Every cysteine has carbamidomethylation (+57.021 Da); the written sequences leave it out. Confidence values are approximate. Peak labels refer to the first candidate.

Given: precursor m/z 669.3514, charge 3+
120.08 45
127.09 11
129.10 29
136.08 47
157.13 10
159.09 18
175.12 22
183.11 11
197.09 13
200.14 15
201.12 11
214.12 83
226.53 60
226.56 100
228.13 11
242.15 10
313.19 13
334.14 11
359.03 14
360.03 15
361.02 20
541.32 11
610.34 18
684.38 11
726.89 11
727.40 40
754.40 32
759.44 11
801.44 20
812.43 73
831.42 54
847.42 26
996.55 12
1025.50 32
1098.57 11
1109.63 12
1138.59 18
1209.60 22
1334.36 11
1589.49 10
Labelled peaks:
y1 +R	175.12
y8	831.42
y10 +GH	1025.50
y11 +L	1138.59
y12 +A	1209.60
y16^2+	754.40
y17^2+ +W	847.42
b2 +VN	214.12
b3 +V	313.19
b2-NH3	197.09
b14-H2O^2+	684.38
GAI internal	242.15
immonium W	159.09
Peptide call: VNVWGGAIALGHPLGCTGAR, good, 90%
Modified residues: only the fixed ones; Error: +0.4 ppm; Backbone bonds with an ion: 8 of 19; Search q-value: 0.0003; Stretches of unproven order: V1-N2, G5-I8, G11-H12, P13-A19

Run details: The sample originates from Fomitopsis pinicola. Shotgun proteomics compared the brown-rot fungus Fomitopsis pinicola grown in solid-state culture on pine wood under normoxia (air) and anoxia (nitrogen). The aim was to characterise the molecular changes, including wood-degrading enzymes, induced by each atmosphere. The peptides result from digestion with trypsin. Spectra from Orbitrap Exploris 480.